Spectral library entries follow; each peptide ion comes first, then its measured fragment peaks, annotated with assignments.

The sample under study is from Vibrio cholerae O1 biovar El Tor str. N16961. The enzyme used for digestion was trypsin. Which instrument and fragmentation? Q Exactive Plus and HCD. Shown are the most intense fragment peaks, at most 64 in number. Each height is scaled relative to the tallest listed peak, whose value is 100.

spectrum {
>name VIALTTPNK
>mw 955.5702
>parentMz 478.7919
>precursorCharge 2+
mz  RA  assignment
101.071  21
102.055  3
104.053  12
110.071  2
120.080  15
127.086  2
129.065  32
129.102  20  y1-H2O
130.086  5  y1-NH3
136.075  57
147.112  12  y1
155.081  19
157.132  7  IA-CO internal
175.118  14
180.101  2
185.128  7  IA internal
185.164  83  a2
197.127  4  LT-H2O internal
200.102  22
207.112  21
212.103  7  PN internal
213.159  35  b2
215.138  7  LT internal
230.114  2
235.107  5
244.128  2  y2-NH3
244.164  2
247.106  4
257.160  5
261.155  4  y2
268.165  2
274.187  4
275.207  6
284.195  12  b3
292.129  4
292.164  2
299.137  7
318.144  5
320.160  2
327.131  2
335.170  6
340.196  4  y3-H2O
341.178  8  y3-NH3
358.207  69  y3
363.166  2
369.211  5
384.156  2
397.117  2
430.275  48
438.269  5
459.255  9  y4
551.357  2
560.301  18  y5
593.338  92
607.255  4
673.382  17  y6
680.390  4
715.394  5
726.410  6  y7-H2O
744.422  100  y7
756.400  41
811.417  3
827.439  23
857.501  7  y8
}
Estimated probability: 0.99

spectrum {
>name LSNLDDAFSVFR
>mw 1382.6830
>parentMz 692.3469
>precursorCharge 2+
mz  RA  assignment
120.081  89  immonium F
129.102  47
136.075  28
173.127  22  a2
175.118  22  y1
200.139  24
229.261  22
311.125  54
315.167  27  b3
508.283  20  y4
655.351  17  y5
726.393  29  y6
841.410  63  y7
956.451  100  y8
957.438  55
1069.534  29  y9
}
Estimated probability: 0.99

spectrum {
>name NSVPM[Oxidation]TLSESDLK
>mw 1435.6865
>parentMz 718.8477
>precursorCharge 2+
mz  RA  assignment
101.071  12
110.071  25
120.081  13
129.102  44  y1-H2O
130.086  18  y1-NH3
136.075  37
147.112  30  y1
157.134  5
171.113  8
174.087  11  a2
175.118  20
184.072  11  b2-H2O
189.088  5
201.124  9
202.081  39  b2
215.139  5
218.150  9
224.103  9
232.141  13
244.093  10
245.095  18
255.145  5
260.195  18  y2
262.151  10
265.130  12
283.139  42  b3-H2O
284.125  11  b3-NH3
301.150  43  b3
317.218  12
332.193  15
355.235  10
388.256  13
389.214  18
393.153  9
403.231  29
438.268  16
456.256  5
460.256  18
502.304  17
535.326  13
536.779  15  y10-CH4SO(2+)
568.777  53  y10(2+)
569.288  18
573.340  13
584.834  13
585.333  27
590.281  11
675.291  25
678.330  23  y6
688.399  10
700.366  12
701.326  10
709.365  9
791.426  10
813.368  12
850.489  11
877.367  12
892.459  29  y8
927.457  30
1008.517  5
1039.505  10
1072.547  85  y10-CH4SO
1118.553  9
1136.546  100  y10
}
Estimated probability: 0.99